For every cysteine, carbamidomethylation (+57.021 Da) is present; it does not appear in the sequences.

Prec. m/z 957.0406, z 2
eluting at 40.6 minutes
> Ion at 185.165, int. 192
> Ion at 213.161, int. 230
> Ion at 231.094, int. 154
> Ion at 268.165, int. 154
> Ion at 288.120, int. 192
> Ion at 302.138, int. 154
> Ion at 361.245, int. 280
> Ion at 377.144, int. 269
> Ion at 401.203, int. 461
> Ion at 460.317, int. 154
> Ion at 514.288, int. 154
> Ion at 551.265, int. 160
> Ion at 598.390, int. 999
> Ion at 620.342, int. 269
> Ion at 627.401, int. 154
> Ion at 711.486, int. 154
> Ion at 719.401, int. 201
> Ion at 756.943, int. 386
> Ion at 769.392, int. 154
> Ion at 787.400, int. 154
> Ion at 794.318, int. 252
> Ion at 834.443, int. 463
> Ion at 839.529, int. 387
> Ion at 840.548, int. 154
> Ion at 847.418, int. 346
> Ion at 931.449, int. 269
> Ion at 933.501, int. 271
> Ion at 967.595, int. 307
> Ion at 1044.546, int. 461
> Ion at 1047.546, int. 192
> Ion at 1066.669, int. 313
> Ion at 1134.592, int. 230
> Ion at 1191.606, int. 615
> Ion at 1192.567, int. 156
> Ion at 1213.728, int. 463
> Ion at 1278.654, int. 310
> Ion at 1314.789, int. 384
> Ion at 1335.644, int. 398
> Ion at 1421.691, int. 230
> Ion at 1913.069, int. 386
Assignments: 598.390 y5 | 711.486 y6 | 839.529 y8 | 967.595 y9 | 1066.669 y10 | 1213.728 y11 | 1314.789 y12 | 756.943 y14^2 | 401.203 b4 | 847.418 b8 | 268.165 b3-H2O | 1913.069 precursor | 288.120 int. TAD
First choice: ITADPTTFVQGALPQIIK
Posterior probability: 90%
PTMs: none | Intensity explained: 42% | Bond coverage: 8 of 17 | Protein: Aminotransferase (CEY00_Acc15040, A0A2R6QTN0) | Taxon: Actinidia chinensis | Neutral mass: 1912.067 Da | Order taken from the database: I1-D4, P5-T6, G11-A12, P14-K18

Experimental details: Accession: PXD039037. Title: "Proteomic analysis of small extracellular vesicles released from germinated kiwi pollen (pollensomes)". The biological source of the sample is Actinidia chinensis. Extracellular vesicles (pollensomes) were isolated from the medium of kiwi pollen germinated in vitro and profiled by proteomics. The aim was to characterise the vesicle proteome and its markers such as ALIX homolog. Proteolytic enzyme: trypsin. Tandem mass spectra were obtained on TripleTOF 6600.